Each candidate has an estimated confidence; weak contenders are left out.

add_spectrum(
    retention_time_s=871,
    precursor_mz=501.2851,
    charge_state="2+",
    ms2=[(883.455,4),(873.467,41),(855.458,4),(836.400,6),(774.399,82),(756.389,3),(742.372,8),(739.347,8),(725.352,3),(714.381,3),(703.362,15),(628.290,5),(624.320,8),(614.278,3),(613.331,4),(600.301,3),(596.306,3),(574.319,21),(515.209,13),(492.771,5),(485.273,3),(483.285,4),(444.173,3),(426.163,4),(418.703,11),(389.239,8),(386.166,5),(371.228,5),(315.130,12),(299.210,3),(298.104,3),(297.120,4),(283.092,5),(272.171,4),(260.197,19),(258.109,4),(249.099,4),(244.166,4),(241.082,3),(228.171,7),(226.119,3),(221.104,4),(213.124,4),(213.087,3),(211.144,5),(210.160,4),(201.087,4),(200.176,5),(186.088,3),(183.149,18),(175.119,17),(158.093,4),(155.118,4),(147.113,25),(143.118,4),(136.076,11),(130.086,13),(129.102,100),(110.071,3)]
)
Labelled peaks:
y1 +K 147.113
y2 +L 260.197
y3 +E 389.239
y5 +GQ 574.319
y6 +E 703.362
y7 +A 774.399
y8 +V 873.467
b2 +KV 228.171
b3 +A 299.210
b5 +EG 485.273
b6 +Q 613.331
b7 +E 742.372
b8 +L 855.458
y1-H2O 129.102
y1-NH3 130.086
y3-H2O 371.228
y7-H2O 756.389
b2-H2O 210.160
b2-NH3 211.144
b6-NH3 596.306
b7-NH3 725.352
a2 200.176
a7 714.381
precursor-NH3++ 492.771
int GQ-CO 158.093
int GQ 186.088
int AE 201.087
int QE 258.109
int EGQ-H2O 297.120
int EGQ 315.130
int AEGQ 386.166
int EGQE 444.173
First choice: KVAEGQELK
Confidence in the match: very high, 99%
Other candidates: nothing close
Formula: C43H76N12O15 | Error: +0.3 ppm | Matched intensity: 73% | Source protein: Delta(14)-sterol reductase TM7SF2 (TM7SF2, O76062) | Protein's organism: Homo sapiens | Measured neutral mass: 1000.556 Da

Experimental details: Taxon: Homo sapiens. Experimental condition: clinical group: histologically normal; time: adult; material: ovary; extract: SDS-PAGE gel protein fractionation; method: gel fractionation, LTQ Orbitrap Elite; fraction: 19. The enzyme used for digestion was trypsin. Fragmentation technique: HCD.